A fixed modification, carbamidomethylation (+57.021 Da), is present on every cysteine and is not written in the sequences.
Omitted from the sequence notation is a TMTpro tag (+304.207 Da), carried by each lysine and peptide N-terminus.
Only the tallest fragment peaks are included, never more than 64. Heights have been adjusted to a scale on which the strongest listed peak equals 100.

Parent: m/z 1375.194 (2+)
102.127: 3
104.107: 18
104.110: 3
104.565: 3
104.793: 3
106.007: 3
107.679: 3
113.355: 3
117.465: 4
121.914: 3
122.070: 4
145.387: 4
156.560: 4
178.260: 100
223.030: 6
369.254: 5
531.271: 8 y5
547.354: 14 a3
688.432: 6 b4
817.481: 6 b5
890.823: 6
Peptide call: GNVLEGGDVSGALCISQAWPGMAR
Estimated confidence: toss-up
Neutral mass: 2748.373 Da

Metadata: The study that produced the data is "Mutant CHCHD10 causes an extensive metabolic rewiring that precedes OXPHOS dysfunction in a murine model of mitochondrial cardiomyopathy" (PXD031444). The sample was taken from Mus musculus. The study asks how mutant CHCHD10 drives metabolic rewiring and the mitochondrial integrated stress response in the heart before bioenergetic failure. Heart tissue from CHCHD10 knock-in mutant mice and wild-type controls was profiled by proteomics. Sample conditions: material: heart. The enzyme used for digestion was trypsin. Which instrument and fragmentation? Orbitrap Fusion Lumos and HCD.